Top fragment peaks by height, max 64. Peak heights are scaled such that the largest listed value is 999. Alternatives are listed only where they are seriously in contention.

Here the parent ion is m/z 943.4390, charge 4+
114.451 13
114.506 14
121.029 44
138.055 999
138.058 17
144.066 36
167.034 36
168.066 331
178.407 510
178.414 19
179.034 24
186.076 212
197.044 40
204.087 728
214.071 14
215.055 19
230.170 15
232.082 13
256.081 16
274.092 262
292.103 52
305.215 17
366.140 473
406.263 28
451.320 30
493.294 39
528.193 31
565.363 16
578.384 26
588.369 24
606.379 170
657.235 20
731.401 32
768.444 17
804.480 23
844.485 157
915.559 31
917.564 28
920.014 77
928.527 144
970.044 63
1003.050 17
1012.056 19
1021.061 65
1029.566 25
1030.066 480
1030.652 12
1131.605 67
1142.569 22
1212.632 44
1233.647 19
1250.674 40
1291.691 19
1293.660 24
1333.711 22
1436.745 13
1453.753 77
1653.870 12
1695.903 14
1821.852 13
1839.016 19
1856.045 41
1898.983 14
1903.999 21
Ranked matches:
- [TMTpro]-TSIPTINMEN[Glycan:HexNAc4Hex5NeuAc1]K[TMTpro] via the M+1 peak	90%
Formula: C141[13C]14H259N21[15N]4O78S; Calculated monoisotopic mass: 3768.7141 Da; Intensity explained: 74%; Source protein: Integrin alpha-3 (ITGA3, P26006); Residues: 960-970; Protein's organism: Homo sapiens
Peak assignments:
oxonium HexNAc fragment: 138.06
oxonium HexNAc fragment: 144.07
oxonium HexNAc-2H2O: 168.07
oxonium HexNAc-H2O: 186.08
oxonium HexNAc: 204.09
oxonium NeuAc-H2O: 274.09
oxonium NeuAc: 292.10
tag ion: 305.22
oxonium HexHexNAc: 366.14
b1: 406.26
y1: 451.32
b2: 493.29
oxonium Hex2HexNAc: 528.19
y2: 565.36
a3: 578.38
b3-H2O: 588.37
b3: 606.38
oxonium HexHexNAcNeuAc: 657.24
b5: 804.48
b6: 917.56
Y0^2: 928.53
Y1^2: 1030.07
Y2^2: 1131.61
Y3^2: 1212.63
y8-NH3: 1233.65
y8: 1250.67
b9: 1291.69
Y4^2: 1293.66
Y0: 1856.05

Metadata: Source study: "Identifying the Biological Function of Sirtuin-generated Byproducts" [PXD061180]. organism=Homo sapiens. Recorded for this sample: strain: HCT116; material: cell lysate; extract: soluble fraction after 48-58 °C heat gradient; multiplexed treatments: water control, O-acetyl-ADP-ribose, ADP-ribose, nicotinamide, NAD, AMP (1 mM each). Protease for the digest: trypsin. Note that the data were acquired on Orbitrap Fusion Lumos with HCD fragmentation.